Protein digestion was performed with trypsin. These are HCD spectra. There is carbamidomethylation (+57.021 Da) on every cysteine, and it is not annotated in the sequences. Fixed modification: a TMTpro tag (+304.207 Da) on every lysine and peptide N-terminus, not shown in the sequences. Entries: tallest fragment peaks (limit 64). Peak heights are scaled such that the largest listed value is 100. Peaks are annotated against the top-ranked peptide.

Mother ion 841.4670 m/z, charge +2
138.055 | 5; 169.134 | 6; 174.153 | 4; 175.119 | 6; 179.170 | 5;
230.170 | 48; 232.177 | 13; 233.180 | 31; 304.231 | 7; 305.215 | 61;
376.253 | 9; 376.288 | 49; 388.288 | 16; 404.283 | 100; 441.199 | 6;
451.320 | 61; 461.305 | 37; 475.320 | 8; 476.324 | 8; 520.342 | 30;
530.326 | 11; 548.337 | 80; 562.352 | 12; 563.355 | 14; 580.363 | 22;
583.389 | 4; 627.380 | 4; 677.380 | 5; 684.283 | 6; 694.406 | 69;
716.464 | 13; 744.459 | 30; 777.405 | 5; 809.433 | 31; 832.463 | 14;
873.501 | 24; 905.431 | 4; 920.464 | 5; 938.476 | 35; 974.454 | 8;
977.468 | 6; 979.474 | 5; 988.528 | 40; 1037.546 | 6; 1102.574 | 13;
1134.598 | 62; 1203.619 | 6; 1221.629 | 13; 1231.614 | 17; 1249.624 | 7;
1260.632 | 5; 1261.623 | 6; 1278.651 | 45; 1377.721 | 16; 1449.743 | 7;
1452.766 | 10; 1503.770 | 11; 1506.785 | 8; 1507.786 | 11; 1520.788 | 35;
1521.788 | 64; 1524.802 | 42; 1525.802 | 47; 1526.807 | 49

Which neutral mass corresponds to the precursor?
1680.919 Da [(m/z − 1.00728) × 2].

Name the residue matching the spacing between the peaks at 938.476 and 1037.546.
Here the gap is 99.070, a match for valine (V) with its residue mass of 99.068.

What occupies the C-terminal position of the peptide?
Lysine (K)

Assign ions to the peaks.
{"305.215": "tag ion", "376.288": "a1+", "404.283": "b1+", "441.199": "int PVED", "451.320": "y1+", "461.305": "b2+", "520.342": "a3+", "530.326": "b3-H2O+", "548.337": "b3+", "562.352": "y2-H2O+", "580.363": "y2+", "627.380": "b4-H2O+", "677.380": "y3-NH3+", "684.283": "int PVEDNE", "694.406": "y3+", "716.464": "a5+", "744.459": "b5+", "809.433": "y4+", "832.463": "prec-H2O++", "873.501": "b6+", "920.464": "y5-H2O+", "938.476": "y5+", "988.528": "b7+", "1037.546": "y6+", "1102.574": "b8+", "1134.598": "y7+", "1203.619": "y8-H2O+", "1221.629": "y8+", "1231.614": "b9+", "1260.632": "y9-H2O+", "1261.623": "y9-NH3+", "1278.651": "y9+"}

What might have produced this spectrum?
VGSPVEDNEK
Match confidence: 0.99
Also possible: none close